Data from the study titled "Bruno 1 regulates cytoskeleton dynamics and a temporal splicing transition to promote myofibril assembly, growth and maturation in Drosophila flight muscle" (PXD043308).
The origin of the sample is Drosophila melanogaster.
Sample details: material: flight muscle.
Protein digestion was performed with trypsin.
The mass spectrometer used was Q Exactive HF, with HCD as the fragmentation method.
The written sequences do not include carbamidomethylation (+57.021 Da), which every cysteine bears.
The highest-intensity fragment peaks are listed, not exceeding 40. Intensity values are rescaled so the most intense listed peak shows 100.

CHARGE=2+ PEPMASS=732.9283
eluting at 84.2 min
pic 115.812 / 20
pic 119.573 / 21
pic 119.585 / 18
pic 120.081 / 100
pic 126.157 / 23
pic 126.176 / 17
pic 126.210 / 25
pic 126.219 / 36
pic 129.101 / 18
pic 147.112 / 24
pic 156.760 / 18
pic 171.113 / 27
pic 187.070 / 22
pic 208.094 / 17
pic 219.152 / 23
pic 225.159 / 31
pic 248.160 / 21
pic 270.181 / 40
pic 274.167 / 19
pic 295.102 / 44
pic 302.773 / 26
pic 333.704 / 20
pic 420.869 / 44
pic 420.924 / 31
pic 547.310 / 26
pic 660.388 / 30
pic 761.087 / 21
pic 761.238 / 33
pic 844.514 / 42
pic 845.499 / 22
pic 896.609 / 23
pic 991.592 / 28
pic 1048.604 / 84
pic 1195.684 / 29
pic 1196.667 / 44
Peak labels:
120.081 → imm F
1048.604 → y10
844.514 → y8
270.181 → b3
660.388 → y6
1195.684 → y11
991.592 → y9
171.113 → b2
547.310 → y5
147.112 → y1
187.070 → internal DA
248.160 → y2
129.101 → y1-H2O
Candidate: LGVFGFLALDALTK
Probability correct: 99%
Formula: C71H113N15O18
Theoretical neutral mass: 1463.8388 Da
Mass error: +2.2 ppm
Bonds covered: 9 of 13
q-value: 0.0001
Source protein: Neurotactin (Nrt, P23654)
Protein's organism: Drosophila melanogaster
Residues whose order the peaks leave open: L1-G2, L7-A8, D10-L12